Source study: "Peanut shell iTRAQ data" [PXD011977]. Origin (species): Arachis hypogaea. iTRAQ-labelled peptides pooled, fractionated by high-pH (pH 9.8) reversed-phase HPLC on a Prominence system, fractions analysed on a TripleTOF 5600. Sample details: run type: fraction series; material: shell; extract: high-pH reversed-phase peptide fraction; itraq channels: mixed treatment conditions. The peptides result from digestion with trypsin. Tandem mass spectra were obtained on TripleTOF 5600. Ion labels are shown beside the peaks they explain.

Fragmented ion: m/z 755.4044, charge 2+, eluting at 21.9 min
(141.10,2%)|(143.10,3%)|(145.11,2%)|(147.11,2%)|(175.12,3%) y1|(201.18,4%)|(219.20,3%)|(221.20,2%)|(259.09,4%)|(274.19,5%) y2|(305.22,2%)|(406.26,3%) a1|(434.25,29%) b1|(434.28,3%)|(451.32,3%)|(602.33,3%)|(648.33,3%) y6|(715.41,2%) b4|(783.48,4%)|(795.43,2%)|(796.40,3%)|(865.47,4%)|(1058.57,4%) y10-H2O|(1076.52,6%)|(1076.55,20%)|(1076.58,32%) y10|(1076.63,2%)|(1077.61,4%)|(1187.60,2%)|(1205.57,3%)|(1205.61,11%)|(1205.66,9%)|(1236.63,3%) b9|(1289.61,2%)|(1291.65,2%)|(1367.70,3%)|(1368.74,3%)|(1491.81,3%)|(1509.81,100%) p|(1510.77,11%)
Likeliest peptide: (+304.21)-EPAIFTGSEVR
How sure: 99%
Modifications: an iTRAQ 8-plex tag on the N-terminus
Calculated monoisotopic mass: 1508.8142 Da
Error: -13.2 ppm
Share of listed intensity explained: 59%
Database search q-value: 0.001
Order not fixed by the main ion series: P2-I4, T6-E9